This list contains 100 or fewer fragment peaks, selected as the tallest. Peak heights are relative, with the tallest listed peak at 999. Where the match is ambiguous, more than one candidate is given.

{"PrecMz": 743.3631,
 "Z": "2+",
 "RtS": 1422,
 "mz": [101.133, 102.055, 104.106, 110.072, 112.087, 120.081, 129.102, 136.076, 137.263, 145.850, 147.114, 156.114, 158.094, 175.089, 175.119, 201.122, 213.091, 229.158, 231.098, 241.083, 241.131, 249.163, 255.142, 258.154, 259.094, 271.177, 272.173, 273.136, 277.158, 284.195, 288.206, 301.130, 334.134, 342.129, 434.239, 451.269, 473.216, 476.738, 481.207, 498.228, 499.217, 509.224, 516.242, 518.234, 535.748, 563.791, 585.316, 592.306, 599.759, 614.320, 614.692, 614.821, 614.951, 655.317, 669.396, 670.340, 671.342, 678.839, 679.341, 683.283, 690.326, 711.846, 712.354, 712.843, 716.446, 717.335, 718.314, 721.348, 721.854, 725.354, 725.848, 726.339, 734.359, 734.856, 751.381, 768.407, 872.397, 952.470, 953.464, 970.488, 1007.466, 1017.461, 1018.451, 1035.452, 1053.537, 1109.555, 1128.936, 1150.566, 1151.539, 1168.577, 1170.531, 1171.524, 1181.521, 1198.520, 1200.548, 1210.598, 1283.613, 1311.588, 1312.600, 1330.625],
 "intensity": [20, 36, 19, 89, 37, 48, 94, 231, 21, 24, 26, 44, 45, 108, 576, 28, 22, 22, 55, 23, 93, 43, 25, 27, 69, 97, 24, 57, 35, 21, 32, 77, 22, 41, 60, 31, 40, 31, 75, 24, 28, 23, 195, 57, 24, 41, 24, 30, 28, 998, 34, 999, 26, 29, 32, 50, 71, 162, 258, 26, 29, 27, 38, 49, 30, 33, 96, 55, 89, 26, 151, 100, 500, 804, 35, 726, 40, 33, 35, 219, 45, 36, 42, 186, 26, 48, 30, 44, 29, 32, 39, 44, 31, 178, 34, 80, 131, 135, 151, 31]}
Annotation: y1 = 175.119, y2 = 288.206, y3 = 451.269, y4 = 614.320, y5 = 671.342, y6 = 768.407, y7 = 970.488, y8²⁺ = 563.791, y10²⁺ = 678.839, b2 = 259.094, b4 = 516.242, b5 = 718.314, b7 = 872.397, b8 = 1035.452, b8²⁺ = 518.234, b9 = 1198.520, b9²⁺ = 599.759, b10 = 1311.588, y1-NH3 = 158.094, y2-NH3 = 271.177, y3-NH3 = 434.239, y6-NH3 = 751.381, y7-NH3 = 953.464, y8-NH3 = 1109.555, y9-NH3 = 1210.598, b2-H2O = 241.083, b3-H2O = 342.129, b4-H2O = 498.228, b4-NH3 = 499.217, b8-H2O = 1017.461, b8-H2O²⁺ = 509.224, a1 = 102.055, a2 = 231.098, a5 = 690.326, a8 = 1007.466, a9 = 1170.531, a10 = 1283.613, p-H2O²⁺ = 734.359, p-NH3²⁺ = 734.856, int. YI-CO = 249.163, int. YI = 277.158, int. PGYY = 481.207, Imm-R-NH3 = 112.087, Imm-Y = 136.076, y10²⁺ 13C = 679.341, b10 13C = 1312.600
Peptide call: EETRW[Oxidation]PGYYIR 90%
Modifications: oxidation on W5 | Elemental formula: C68H96N18O20 | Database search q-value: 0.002 | Residues whose order the peaks leave open: none

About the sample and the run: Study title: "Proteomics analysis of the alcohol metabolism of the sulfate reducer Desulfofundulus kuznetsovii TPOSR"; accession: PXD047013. Derived from Desulfofundulus sp. TPOSR. The sample: strain: TPOSR (DSM 110707); genome: GCF_011393055.1; material: cells; treatment: lactate (20 mM) as electron donor; time: mid-exponential phase. Protease for the digest: trypsin. Setup: Orbitrap Exploris 480, HCD.